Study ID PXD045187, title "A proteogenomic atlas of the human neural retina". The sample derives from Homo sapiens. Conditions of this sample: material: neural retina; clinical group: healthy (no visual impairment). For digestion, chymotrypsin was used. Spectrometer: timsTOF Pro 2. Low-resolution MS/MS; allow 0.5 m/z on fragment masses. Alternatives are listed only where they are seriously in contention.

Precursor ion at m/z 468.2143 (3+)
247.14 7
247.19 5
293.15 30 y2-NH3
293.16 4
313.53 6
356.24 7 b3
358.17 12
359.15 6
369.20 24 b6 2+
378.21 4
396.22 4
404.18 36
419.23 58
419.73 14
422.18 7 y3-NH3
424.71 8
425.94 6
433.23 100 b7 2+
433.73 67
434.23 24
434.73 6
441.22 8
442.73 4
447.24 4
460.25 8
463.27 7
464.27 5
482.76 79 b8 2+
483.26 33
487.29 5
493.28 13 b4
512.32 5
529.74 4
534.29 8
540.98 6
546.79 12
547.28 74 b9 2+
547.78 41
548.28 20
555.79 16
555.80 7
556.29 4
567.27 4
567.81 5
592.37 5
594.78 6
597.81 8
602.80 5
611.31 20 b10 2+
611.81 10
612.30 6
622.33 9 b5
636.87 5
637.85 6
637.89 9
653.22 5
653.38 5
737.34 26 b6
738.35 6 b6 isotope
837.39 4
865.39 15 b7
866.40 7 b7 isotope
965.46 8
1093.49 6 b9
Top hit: RAQHEDQVEQY
Est. probability: 99%
Chemical formula: C58H87N19O22 | Precursor error: -4.4 ppm | Explained intensity: 43% | Cleavages seen: 8 of 10 | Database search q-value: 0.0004 | Species: Homo sapiens